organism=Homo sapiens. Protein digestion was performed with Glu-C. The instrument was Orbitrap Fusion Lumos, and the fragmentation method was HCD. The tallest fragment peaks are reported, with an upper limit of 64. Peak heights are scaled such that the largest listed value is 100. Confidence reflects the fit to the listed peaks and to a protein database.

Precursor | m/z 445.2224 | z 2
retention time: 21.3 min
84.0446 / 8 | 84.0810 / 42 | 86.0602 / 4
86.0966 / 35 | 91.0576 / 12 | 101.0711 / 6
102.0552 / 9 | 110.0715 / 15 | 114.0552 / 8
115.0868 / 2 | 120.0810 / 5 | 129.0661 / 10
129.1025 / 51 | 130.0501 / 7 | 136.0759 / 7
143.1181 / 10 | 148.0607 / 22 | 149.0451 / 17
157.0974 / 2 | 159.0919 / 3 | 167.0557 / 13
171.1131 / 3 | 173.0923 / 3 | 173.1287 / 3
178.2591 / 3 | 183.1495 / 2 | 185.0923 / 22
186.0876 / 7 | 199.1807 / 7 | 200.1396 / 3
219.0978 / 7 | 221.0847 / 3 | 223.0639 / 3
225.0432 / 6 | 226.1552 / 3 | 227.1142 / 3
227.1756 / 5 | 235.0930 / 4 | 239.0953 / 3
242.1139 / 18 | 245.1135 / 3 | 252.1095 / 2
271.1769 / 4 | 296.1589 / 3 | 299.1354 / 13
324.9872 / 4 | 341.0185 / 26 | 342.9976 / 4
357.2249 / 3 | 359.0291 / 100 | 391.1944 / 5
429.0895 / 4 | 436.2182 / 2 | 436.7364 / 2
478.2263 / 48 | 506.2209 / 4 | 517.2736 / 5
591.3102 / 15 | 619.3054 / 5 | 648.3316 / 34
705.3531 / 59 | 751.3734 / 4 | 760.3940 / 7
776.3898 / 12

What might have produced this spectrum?
(ac)-AAGGLSRSE (prob. 99%)

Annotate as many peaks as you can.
{"imm(E-H2O)": 84.0446, "a1": 86.0602, "imm(L/I)": 86.0966, "internal-AG-CO": 101.0711, "imm(E)": 102.0552, "b1": 114.0552, "internal-AG": 129.0661, "y1-H2O": 130.0501, "internal-GL-CO": 143.1181, "y1": 148.0607, "a2": 157.0974, "internal-GL": 171.1131, "b2": 185.0923, "internal-AGG": 186.0876, "y2": 235.0930, "b3": 242.1139, "y5(2+)": 296.1589, "b4": 299.1354, "internal-LSR": 357.2249, "y3": 391.1944, "p-H2O(2+)": 436.2182, "y4": 478.2263, "y5": 591.3102, "y6": 648.3316, "y7": 705.3531, "y8": 776.3898}

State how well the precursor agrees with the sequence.
The deviation from the calculated m/z of 445.2223 is +0.2 ppm.

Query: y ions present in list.
y1, y2, y3, y4, y5, y6, y7 and y8.